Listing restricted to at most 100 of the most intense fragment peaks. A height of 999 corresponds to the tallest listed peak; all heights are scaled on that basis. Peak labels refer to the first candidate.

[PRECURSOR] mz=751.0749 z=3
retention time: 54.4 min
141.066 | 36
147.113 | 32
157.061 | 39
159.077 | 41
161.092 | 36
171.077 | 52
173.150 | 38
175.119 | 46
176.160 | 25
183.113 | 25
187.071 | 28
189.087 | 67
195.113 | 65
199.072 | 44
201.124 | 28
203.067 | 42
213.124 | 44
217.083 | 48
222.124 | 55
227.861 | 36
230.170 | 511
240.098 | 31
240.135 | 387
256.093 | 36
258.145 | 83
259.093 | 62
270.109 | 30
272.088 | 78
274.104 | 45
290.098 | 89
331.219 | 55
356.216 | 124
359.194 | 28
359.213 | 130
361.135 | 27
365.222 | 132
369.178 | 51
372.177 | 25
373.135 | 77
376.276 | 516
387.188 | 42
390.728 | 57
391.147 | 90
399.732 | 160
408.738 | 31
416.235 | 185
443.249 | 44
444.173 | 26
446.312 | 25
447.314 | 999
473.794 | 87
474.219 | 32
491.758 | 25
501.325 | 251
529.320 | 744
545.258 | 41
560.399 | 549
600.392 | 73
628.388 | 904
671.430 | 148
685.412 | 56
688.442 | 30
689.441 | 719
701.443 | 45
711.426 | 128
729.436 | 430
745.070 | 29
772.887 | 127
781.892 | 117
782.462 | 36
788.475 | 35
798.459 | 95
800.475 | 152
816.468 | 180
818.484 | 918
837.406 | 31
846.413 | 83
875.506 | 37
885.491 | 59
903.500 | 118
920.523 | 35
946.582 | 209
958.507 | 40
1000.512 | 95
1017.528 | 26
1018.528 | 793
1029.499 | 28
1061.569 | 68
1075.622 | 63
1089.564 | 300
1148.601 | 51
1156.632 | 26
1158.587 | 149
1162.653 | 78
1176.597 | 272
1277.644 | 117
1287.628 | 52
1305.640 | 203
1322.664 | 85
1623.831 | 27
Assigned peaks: {"159.077": "a2+", "187.071": "b2+", "230.170": "whole tag", "256.093": "SDA-H2O internal", "272.088": "SSD-H2O internal", "274.104": "SDA internal", "290.098": "SSD internal", "361.135": "SSDA internal", "372.177": "EEI internal", "376.276": "y1+", "391.147": "TSSD internal", "447.314": "y2+", "560.399": "y3+", "671.430": "y4-H2O+", "689.441": "y4+", "729.436": "K(tmt)EEI internal", "745.070": "prec-H2O+++", "772.887": "b13-H2O++", "781.892": "b13++", "800.475": "y5-H2O+", "818.484": "y5+", "837.406": "b14-H2O++", "846.413": "b14++"}
Candidate: EGIVTSSDASEK(tmt)EEIAK(tmt)
Assignment confidence: 0.90
Molecular formula: C90[13C]8H165N21[15N]2O36; Calculated monoisotopic mass: 2250.1997 Da; Precursor error: +1.4 ppm; Bonds covered: 6 of 16; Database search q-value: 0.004; Protein's organism: Drosophila melanogaster; Observed mass: 2250.203 Da; Residues whose order the peaks leave open: E1-G2, I3-K12

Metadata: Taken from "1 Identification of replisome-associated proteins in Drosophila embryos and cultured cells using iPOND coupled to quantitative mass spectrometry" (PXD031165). Sample species: Drosophila melanogaster. Experimental condition: extract: iPOND streptavidin pull-down of EdU-labelled nascent chromatin; multiplexed conditions: EdU pulse and thymidine chase replicates. Protein digestion was performed with trypsin. Fragmentation was carried out by HCD.